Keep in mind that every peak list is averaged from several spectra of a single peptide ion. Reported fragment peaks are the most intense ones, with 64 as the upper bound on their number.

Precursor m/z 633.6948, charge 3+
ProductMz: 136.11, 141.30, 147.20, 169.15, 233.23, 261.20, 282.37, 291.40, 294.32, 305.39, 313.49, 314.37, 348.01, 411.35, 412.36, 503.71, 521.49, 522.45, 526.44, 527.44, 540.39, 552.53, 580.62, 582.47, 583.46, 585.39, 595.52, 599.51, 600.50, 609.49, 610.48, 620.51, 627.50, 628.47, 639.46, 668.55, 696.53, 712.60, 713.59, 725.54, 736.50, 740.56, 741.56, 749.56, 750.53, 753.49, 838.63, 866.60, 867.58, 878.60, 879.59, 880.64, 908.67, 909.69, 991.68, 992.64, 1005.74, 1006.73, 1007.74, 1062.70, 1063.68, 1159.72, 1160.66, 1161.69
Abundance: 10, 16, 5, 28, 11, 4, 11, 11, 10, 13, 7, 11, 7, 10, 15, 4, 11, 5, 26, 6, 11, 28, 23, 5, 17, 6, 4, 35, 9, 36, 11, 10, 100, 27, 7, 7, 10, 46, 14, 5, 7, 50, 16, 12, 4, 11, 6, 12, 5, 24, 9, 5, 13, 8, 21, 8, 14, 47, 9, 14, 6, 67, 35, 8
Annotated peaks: 147.20 [y1], 261.20 [y4(2+)], 294.32 [y2], 313.49 [b3], 314.37 [b6(2+)], 412.36 [b4], 521.49 [y4], 522.45 [y4 iso1], 526.44 [b5], 527.44 [b5 iso1], 580.62 [y10(2+)], 599.51 [a6], 609.49 [b6-18], 620.51 [y5], 627.50 [b6], 628.47 [b6 iso1], 712.60 [a7], 740.56 [b7], 741.56 [b7 iso1], 749.56 [y6], 750.53 [y6 iso1], 878.60 [y7], 879.59 [y7 iso1], 908.67 [b9], 909.69 [b9 iso1], 991.68 [y8], 992.64 [y8 iso1], 1062.70 [y9], 1063.68 [y9 iso1], 1159.72 [y10], 1160.66 [y10 iso1]
Shortlist:
* RVGVNTIPAIEEVNIFK [near certain]
Mods: none | Cleavages seen: 13 of 16 | Residues whose order the peaks leave open: R1-G3, N14-I15

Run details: Species sampled: Zea mays. Fragmentation used: HCD. Low-resolution MS/MS; allow 0.5 m/z on fragment masses.